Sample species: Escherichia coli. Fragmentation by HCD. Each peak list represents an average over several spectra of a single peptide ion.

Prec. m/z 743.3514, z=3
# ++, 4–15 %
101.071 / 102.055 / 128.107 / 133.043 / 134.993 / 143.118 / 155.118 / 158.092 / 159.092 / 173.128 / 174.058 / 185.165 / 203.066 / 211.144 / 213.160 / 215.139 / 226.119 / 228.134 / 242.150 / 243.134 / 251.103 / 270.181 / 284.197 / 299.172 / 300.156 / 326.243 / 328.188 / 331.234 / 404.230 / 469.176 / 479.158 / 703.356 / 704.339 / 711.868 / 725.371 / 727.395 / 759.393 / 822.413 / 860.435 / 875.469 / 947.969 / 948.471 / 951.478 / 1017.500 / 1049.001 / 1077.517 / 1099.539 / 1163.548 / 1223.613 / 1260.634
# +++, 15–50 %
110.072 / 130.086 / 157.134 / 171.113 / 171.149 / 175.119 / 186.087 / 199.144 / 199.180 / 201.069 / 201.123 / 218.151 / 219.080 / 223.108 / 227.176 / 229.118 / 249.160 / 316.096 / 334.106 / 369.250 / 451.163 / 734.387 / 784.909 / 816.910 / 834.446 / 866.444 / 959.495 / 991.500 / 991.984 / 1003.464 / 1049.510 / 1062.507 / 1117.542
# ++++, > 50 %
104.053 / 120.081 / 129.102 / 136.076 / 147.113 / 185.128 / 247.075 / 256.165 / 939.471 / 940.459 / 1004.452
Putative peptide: MDSYVDLLQSHGGSM[Oxidation]IM[Oxidation]LAK
Conf.: near certain
Chemical formula: C94H154N24O32S3; Theoretical neutral mass: 2227.0323 Da; Explained intensity: 39%; Backbone bonds with an ion: 11 of 19; Protein: Fumarate hydratase class I, anaerobic (fumB, P14407); Taxon: Escherichia coli; Residues whose order the peaks leave open: L7-Q9, S10-H11, G12-M17
Marked peaks:
* 101.071 = imm Q
* 104.053 = imm M
* 110.072 = imm H
* 129.102 = y1-H2O
* 130.086 = y1-NH3
* 136.076 = imm Y
* 147.113 = y1
* 201.123 = y2-NH3
* 218.151 = y2
* 219.080 = a2
* 247.075 = b2
* 316.096 = b3-H2O
* 328.188 = internal-VDL
* 331.234 = y3
* 334.106 = b3
* 479.158 = b4-H2O
* 727.395 = y14-CH4SO^2+
* 759.393 = y14^2+
* 784.909 = y15-CH4SO^2+
* 816.910 = y15^2+
* 834.446 = y16-CH4SO^2+
* 866.444 = y16^2+
* 875.469 = y9-CH4SO
* 939.471 = y9
* 947.969 = y17^2+
* 948.471 = y17^2+ isotope
* 959.495 = y18-CH4SO^2+
* 991.500 = y18^2+
* 1049.001 = y19^2+
* 1049.510 = y19^2+ isotope
* 1163.548 = y11